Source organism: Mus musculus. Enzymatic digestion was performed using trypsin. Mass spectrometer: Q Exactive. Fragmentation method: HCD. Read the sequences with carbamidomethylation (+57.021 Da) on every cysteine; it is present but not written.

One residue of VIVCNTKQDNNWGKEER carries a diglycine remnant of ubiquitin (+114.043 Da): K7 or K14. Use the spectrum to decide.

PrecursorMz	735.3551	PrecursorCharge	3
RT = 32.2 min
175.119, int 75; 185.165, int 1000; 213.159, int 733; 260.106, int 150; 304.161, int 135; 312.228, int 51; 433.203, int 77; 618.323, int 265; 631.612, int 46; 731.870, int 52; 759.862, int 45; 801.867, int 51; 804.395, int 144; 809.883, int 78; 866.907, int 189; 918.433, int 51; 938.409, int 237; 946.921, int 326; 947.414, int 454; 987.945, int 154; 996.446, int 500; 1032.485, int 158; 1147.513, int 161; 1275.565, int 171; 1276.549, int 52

ion(s): y(5)+ at 618.323, y(9)+ at 1147.513 and y(10)+ at 1275.565 | fits: K7 | does not fit: K14. It is on K7, making the peptide VIVCNTK(gg)QDNNWGKEER.

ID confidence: high, 99%
Assignments: y(1)+ = 175.119; a(2)+ = 185.165; b(2)+ = 213.159; internal VC = 260.106; y(2)+ = 304.161; b(3)+ = 312.228; y(3)+ = 433.203; y(5)+ = 618.323; y(14)+++ = 631.612; y(6)+ = 804.395; y(12)++ = 809.883; y(13)++ = 866.907; y(7)+ = 918.433; y(14)-NH3++ = 938.409; y(14)++ = 946.921; y(14)++ 13C = 947.414; y(15)-NH3++ = 987.945; y(15)++ = 996.446; y(8)+ = 1032.485; y(9)+ = 1147.513; y(10)+ = 1275.565